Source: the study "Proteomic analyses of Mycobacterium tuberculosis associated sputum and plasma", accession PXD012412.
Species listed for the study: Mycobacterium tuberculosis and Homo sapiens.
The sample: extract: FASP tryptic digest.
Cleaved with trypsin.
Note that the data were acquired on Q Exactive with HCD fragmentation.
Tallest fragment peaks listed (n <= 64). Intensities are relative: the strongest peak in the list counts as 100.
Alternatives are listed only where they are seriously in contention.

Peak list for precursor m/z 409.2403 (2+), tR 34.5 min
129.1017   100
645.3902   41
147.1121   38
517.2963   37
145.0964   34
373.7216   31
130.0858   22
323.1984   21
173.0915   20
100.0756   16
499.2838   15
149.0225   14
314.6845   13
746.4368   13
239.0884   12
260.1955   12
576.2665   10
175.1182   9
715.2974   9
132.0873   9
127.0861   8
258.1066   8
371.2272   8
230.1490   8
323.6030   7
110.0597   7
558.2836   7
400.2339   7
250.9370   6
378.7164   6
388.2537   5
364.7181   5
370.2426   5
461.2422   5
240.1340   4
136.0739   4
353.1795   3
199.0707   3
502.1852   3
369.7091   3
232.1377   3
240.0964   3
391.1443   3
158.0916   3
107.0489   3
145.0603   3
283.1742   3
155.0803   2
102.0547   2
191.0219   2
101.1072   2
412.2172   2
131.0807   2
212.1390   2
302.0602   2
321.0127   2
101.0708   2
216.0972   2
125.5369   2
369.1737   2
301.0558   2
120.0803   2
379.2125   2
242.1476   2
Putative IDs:
1. ATKEQLK - almost certain
Modified residues: none; Elemental formula: C35H64N10O12; Precursor error: -5.5 ppm; Matched intensity: 73%; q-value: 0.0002; Species: Homo sapiens; Precursor neutral mass: 816.466 Da
Peaks accounted for:
129.1017	y1-H2O
645.3902	y5
147.1121	y1
517.2963	y4
145.0964	a2
373.7216	y6^2+
130.0858	y1-NH3
323.1984	y5^2+
173.0915	b2
499.2838	y4-H2O
314.6845	y5-NH3^2+
746.4368	y6
260.1955	y2
258.1066	internal EQ
371.2272	y3-NH3
230.1490	internal TK
558.2836	b5
400.2339	precursor-H2O^2+
388.2537	y3
364.7181	y6-H2O^2+
370.2426	y3-H2O
240.0964	internal EQ-H2O
283.1742	b3-H2O
155.0803	b2-H2O
102.0547	imm(E)
101.1072	imm(K)
412.2172	b4-H2O
212.1390	internal TK-H2O
101.0708	imm(Q)
242.1476	internal QL